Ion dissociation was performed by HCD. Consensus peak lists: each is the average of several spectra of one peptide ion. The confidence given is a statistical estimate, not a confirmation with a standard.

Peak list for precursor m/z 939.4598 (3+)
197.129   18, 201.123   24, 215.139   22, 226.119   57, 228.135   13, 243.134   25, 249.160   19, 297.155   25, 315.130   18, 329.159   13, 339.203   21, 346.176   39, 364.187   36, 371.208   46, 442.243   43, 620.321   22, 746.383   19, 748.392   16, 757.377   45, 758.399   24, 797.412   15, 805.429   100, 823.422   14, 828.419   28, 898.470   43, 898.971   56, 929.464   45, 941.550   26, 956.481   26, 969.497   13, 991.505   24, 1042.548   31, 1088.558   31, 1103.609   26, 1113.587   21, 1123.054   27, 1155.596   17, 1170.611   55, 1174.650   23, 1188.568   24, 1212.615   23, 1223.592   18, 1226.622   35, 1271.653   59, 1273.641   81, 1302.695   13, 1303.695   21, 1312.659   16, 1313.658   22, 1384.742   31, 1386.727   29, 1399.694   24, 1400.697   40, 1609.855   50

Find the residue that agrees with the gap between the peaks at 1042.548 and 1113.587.
The spacing of 71.039 matches alanine (A), whose residue mass is 71.037.

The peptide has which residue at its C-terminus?
Arginine, i.e. R.

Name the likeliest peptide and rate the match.
LAWAMDFADWPQLTGALTAHMTNVR
Certainty: 99%
Competing matches: none

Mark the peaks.
805.429,y15 2+
1271.653,y12
226.119,int(PQ)
898.971,y16 2+ 13C
1170.611,y11
1609.855,y15
371.208,b3
757.377,y6
929.464,y8
898.470,y16 2+
442.243,b4
1384.742,y13
1042.548,y9
828.419,y7
991.505,y18 2+
620.321,y5
215.139,int(LT)
339.203,int(PQL)
1113.587,y10
1223.592,y22 2+
197.129,int(LT-H2O)
748.392,y14-NH3 2+
329.159,int(AWA)